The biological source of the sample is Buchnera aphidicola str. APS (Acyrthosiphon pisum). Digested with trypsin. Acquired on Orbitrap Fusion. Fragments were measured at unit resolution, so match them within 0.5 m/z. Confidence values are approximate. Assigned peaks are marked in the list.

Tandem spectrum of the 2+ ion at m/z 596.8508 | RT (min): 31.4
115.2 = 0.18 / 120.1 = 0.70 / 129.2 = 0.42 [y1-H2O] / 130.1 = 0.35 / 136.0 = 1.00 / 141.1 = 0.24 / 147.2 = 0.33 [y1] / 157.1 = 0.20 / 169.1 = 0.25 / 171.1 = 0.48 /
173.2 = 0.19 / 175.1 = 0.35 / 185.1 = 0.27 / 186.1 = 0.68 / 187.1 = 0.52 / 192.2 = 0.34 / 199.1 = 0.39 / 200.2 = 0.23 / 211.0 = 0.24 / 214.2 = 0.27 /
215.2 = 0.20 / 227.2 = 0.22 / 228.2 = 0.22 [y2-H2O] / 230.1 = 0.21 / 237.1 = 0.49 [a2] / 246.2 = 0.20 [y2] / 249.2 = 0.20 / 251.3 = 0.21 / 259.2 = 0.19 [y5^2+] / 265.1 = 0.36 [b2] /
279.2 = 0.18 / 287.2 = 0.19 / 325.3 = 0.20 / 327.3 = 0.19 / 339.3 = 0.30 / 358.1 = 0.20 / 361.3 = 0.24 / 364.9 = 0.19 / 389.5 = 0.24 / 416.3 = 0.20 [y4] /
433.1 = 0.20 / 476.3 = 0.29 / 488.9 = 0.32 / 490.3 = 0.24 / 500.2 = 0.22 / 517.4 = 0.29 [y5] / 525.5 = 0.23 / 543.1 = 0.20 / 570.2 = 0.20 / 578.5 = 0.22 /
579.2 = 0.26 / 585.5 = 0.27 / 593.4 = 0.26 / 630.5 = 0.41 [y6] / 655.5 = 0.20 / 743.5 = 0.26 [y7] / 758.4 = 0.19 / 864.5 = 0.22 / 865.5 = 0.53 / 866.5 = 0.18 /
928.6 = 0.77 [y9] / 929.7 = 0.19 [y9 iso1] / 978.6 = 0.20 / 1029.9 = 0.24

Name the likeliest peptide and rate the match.
YTGQIITGIVK
Conf.: confident, 99%

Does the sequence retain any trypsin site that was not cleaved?
Zero missed sites.

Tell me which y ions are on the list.
y1, y2, y4, y5, y6, y7 and y9.